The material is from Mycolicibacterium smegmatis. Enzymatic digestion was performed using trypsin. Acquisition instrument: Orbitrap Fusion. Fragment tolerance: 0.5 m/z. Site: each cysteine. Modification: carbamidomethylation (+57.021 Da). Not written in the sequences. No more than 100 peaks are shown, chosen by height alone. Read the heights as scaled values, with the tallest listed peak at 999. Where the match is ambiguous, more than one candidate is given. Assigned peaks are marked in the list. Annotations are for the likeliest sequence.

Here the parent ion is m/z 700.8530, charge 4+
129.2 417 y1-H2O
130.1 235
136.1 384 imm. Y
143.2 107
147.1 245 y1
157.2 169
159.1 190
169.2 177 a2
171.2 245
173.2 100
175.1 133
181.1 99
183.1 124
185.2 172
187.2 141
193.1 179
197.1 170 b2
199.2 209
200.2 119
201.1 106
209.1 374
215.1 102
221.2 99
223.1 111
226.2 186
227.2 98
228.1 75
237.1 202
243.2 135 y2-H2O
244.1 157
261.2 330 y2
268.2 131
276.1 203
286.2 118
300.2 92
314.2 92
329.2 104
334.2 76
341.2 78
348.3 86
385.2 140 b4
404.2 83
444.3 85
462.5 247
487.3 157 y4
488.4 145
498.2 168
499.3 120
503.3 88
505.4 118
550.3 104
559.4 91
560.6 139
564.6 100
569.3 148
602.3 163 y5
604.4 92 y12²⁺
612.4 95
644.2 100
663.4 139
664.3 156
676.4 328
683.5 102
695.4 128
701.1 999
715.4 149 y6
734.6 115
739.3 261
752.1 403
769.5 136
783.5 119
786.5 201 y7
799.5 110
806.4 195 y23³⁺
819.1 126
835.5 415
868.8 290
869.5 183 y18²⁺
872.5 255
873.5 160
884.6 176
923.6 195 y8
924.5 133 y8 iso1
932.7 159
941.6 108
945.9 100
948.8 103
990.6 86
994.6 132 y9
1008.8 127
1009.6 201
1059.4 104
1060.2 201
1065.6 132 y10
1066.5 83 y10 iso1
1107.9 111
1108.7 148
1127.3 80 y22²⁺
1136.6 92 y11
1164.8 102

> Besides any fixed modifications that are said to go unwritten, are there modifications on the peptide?
Negative.

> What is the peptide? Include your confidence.
VPTSYPFRDGETDGAAAAAHALDLINK
Confidence: 0.99
Other candidates: none in contention

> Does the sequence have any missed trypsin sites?
1 altogether: after R8.

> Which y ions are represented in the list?
y1, y2, y4, y5, y6, y7, y8, y9, y10, y11, y12, y18, y22 and y23.

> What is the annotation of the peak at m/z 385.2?
mz=385.2; ion=b4; description=the first 4 residues (VPTS), charge 1+

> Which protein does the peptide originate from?
4-aminobutyrate aminotransferase (gabT, I7FWM6), residues 191 to 217.